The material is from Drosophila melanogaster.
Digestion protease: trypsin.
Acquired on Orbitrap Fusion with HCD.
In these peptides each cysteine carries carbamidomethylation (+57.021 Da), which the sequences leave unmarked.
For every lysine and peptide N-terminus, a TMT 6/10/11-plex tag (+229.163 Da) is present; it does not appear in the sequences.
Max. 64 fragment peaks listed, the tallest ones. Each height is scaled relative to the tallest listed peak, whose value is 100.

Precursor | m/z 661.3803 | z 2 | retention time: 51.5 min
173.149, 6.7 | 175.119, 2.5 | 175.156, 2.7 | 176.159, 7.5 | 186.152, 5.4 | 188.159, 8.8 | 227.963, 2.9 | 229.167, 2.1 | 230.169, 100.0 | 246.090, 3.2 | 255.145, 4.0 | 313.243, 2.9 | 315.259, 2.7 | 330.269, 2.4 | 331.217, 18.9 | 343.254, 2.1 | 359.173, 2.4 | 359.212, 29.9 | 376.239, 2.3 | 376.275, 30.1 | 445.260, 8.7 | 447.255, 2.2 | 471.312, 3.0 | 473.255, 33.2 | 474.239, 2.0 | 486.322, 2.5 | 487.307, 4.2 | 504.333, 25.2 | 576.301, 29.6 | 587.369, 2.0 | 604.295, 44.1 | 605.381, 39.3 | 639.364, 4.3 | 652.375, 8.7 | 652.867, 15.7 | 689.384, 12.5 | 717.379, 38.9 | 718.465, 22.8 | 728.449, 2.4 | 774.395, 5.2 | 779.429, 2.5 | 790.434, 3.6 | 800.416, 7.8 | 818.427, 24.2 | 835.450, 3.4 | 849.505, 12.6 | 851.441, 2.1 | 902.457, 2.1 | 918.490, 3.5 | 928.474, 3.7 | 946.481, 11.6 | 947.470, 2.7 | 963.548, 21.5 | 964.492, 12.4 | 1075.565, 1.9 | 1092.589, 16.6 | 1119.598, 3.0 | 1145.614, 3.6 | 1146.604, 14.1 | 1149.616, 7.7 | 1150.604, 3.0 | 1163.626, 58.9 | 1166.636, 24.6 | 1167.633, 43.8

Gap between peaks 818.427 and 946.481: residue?
Taking the difference yields 128.054, in agreement with glutamine (Q), residue mass 128.059.

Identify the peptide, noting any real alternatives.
{"ENMLTQK": "secure"}

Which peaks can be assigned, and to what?
- y1, 376.275
- y2, 504.333
- y3, 605.381
- y4, 718.465
- y5, 849.505
- y6, 963.548
- b1, 359.212
- b2, 473.255
- b3, 604.295
- b4, 717.379
- b5, 818.427
- b6, 946.481
- y2-H2O, 486.322
- y2-NH3, 487.307
- y3-H2O, 587.369
- b5-H2O, 800.416
- b6-H2O, 928.474
- a1, 331.217
- a2, 445.260
- a3, 576.301
- a4, 689.384
- a5, 790.434
- a6, 918.490
- precursor-H2O(2+), 652.375
- precursor-NH3(2+), 652.867
- internal NM, 246.090
- internal NML, 359.173
- internal MLTQ, 474.239
- whole tag, 230.169

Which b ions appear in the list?
b1, b2, b3, b4, b5 and b6.